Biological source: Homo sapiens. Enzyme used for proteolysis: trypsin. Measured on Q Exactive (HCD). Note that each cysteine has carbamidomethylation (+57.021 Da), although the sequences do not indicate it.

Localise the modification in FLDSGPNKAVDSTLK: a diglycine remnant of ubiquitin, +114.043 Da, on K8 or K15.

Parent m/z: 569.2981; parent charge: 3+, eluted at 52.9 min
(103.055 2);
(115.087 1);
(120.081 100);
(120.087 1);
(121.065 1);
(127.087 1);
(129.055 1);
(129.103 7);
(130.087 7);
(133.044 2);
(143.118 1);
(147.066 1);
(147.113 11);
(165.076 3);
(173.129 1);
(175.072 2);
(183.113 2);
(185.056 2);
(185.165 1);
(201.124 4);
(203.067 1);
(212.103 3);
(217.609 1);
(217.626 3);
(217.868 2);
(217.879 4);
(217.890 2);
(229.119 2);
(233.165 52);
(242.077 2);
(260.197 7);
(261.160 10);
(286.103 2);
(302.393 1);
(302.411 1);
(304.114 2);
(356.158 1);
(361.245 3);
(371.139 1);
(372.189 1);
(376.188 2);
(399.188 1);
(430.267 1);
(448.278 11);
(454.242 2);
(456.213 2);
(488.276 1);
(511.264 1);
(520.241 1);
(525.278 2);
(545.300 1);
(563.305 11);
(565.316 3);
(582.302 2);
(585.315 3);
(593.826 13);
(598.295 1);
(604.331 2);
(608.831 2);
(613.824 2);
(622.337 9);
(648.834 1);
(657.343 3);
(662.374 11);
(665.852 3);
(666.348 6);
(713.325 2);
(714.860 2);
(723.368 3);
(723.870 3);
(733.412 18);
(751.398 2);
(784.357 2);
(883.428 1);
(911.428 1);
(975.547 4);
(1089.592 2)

The modification is placed on K8, which gives FLDSGPNK(gg)AVDSTLK. Ion evidence (y1 at 147.113, y5 at 563.305 and y7 at 733.412) fits K8, not K15.

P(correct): 0.99
Ion assignments:
120.081 immonium F
129.103 y1-H2O
130.087 y1-NH3
147.113 y1
175.072 internal DS-CO
185.056 internal DS-H2O
201.124 internal LD-CO
203.067 internal DS
212.103 internal PN
229.119 internal LD
233.165 a2
260.197 y2
261.160 b2
286.103 internal DST-H2O
304.114 internal DST
356.158 internal SGPN
361.245 y3
376.188 b3
430.267 y4-H2O
448.278 y4
454.242 internal PNK(gg)
488.276 y8++
511.264 internal GPNK(gg)
520.241 b5
525.278 internal PNK(gg)A
545.300 y9++
563.305 y5
585.315 y10-NH3++
593.826 y10++
613.824 y11-NH3++
622.337 y11++
657.343 y12-NH3++
662.374 y6
665.852 y12++
713.325 b7-H2O
714.860 y13-NH3++
723.368 y13++
723.870 y13++ 13C
733.412 y7
975.547 y8
1089.592 y9